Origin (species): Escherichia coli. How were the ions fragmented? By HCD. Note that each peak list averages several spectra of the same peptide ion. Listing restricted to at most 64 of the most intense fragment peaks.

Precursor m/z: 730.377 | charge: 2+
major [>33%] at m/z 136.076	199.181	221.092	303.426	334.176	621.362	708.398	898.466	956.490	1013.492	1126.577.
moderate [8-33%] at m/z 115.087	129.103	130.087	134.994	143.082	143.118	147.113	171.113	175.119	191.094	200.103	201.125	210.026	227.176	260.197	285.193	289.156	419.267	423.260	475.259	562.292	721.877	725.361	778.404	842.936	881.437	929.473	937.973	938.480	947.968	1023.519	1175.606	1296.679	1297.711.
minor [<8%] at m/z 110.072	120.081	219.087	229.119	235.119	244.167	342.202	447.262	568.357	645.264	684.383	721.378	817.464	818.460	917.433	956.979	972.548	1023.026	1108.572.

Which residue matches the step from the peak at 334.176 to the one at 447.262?
Gap: 113.086 | Match: leucine or isoleucine (L/I) | Residue mass: 113.084

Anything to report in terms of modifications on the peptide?
Yes - oxidation to kynurenine on W6.

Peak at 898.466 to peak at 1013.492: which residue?
They sit 115.026 apart, and that matches aspartate (D) (residue mass 115.027).

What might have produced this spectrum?
YGILDW[Trp->Kynurenin]SPTYLK (confident)

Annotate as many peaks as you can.
129.10 y1-H2O+ | 130.09 y1-NH3+ | 136.08 Y immonium | 143.12 internal GI-CO | 147.11 y1+ | 171.11 internal GI | 199.18 internal IL-CO | 201.13 internal LD-CO | 221.09 b2+ | 227.18 internal IL | 229.12 internal LD | 260.20 y2+ | 334.18 b3+ | 342.20 internal ILD | 419.27 a4+ | 423.26 y3+ | 447.26 b4+ | 475.26 internal PTYL | 562.29 b5+ | 621.36 y5+ | 708.40 y6+ | 721.38 prec-H2O++ | 721.88 prec-H2O++ iso1 | 881.44 y7-NH3+ | 898.47 y7+ | 1013.49 y8+ | 1108.57 y9-H2O+ | 1126.58 y9+ | 1296.68 y11+